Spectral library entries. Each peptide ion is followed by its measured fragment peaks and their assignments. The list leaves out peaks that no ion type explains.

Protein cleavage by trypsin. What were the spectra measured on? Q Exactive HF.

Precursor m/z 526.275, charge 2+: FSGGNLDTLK
```
120.080, int 999 imm F
207.112, int 259 a2
817.438, int 235 y8
904.470, int 204 y9
147.112, int 99 y1
129.102, int 89 y1-H2O
235.107, int 80 b2
361.243, int 75 y3
476.270, int 58 y4
130.086, int 49 y1-NH3
589.352, int 38 y5
760.410, int 35 y7
217.097, int 27 b2-H2O
886.458, int 26 y9-H2O
228.134, int 24 internal-NL
229.092, int 23 internal-GGN
200.138, int 21 internal-NL-CO
```
P(correct): 99%

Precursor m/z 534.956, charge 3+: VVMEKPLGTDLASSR
```
1016.533, int 999 y10
171.148, int 818 a2
240.133, int 277 internal-EK-H2O
533.304, int 227 y5
420.220, int 223 y4
806.394, int 220 y8
199.143, int 210 b2
572.819, int 198 y11 2+
175.118, int 177 y1
349.183, int 125 y3
998.514, int 108 y10-H2O
508.770, int 107 y10 2+
648.329, int 98 y6
919.471, int 94 y9
702.857, int 90 y13 2+
183.148, int 81 internal-PL-CO
694.349, int 73 y13-NH3 2+
233.094, int 72 internal-ME-CO
261.089, int 70 internal-ME
360.155, int 70 internal-VME
258.144, int 68 internal-EK
104.053, int 62 imm M
749.377, int 58 y7
112.087, int 52 imm R-NH3
563.814, int 50 y11-H2O 2+
528.948, int 46 p-H2O 3+
752.382, int 45 y14 2+
484.238, int 44 internal-PLGTD
231.115, int 43 internal-VM
203.120, int 43 internal-VM-CO
211.144, int 40 internal-PL
901.482, int 31 y9-H2O
262.150, int 29 y2
```
P(correct): 99%

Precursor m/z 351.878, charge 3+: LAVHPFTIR
```
633.370, int 999 y5
110.071, int 833 imm H
308.170, int 188 internal-AVH
376.713, int 165 y6-H2O 2+
237.134, int 164 internal-VH
175.118, int 158 y1
536.318, int 137 y4
385.718, int 136 y6 2+
317.189, int 109 y5 2+
120.081, int 104 imm F
157.133, int 102 a2
389.247, int 102 y3
143.117, int 93 internal-AV-CO
346.174, int 69 internal-PFT
209.139, int 65 internal-VH-CO
217.133, int 58 internal-PF-CO
770.422, int 55 y6
616.342, int 51 y5-NH3
288.203, int 40 y2
470.769, int 37 y8 2+
185.128, int 33 b2
235.118, int 32 internal-HP
615.358, int 31 y5-H2O
245.129, int 25 internal-PF
158.093, int 24 y1-NH3
171.113, int 23 internal-AV
```
P(correct): 99%

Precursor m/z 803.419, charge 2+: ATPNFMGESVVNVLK
```
944.540, int 999 y9
359.168, int 818 internal-PNF
1075.578, int 576 y10
473.309, int 362 y4
1222.653, int 352 y11
129.102, int 334 y1-H2O
717.871, int 329 y13 2+ iso1
260.195, int 323 y2
572.379, int 285 y5
147.113, int 285 y1
758.476, int 281 y7
717.372, int 273 y13 2+
120.081, int 264 imm F
1336.690, int 209 y12
887.522, int 199 y8
130.086, int 136 y1-NH3
173.092, int 129 b2
1433.722, int 126 y13
145.096, int 122 a2
313.187, int 114 internal-VVN
708.857, int 89 y13-NH3 2+
359.263, int 84 y3
```
P(correct): 99%

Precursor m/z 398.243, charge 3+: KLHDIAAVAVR
```
175.118, int 999 y1
345.223, int 659 y3
110.071, int 563 imm H
515.328, int 526 y5
444.292, int 413 y4
494.270, int 341 b4
586.362, int 308 y6
158.092, int 190 y1-NH3
239.126, int 158 b4-NH3 2+
112.087, int 149 imm R-NH3
274.188, int 138 y2
477.245, int 137 b4-NH3
366.175, int 124 internal-LHD
257.160, int 123 y2-NH3
247.639, int 112 b4 2+
339.701, int 109 b6 2+
328.199, int 98 y3-NH3
```
P(correct): 99%

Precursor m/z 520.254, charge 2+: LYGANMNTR
```
763.348, int 999 y7
136.075, int 923 imm Y
249.159, int 435 a2
175.118, int 302 y1
926.410, int 218 y8
259.139, int 189 y2-NH3
635.292, int 167 y5
706.329, int 99 y6
277.154, int 71 b2
158.092, int 62 y1-NH3
746.326, int 59 b7-H2O
334.176, int 56 b3
276.166, int 47 y2
373.182, int 34 y3-NH3
243.109, int 34 internal-GAN
390.212, int 31 y3
112.087, int 28 imm R-NH3
909.390, int 24 y8-NH3
618.266, int 24 y5-NH3
```
P(correct): 99%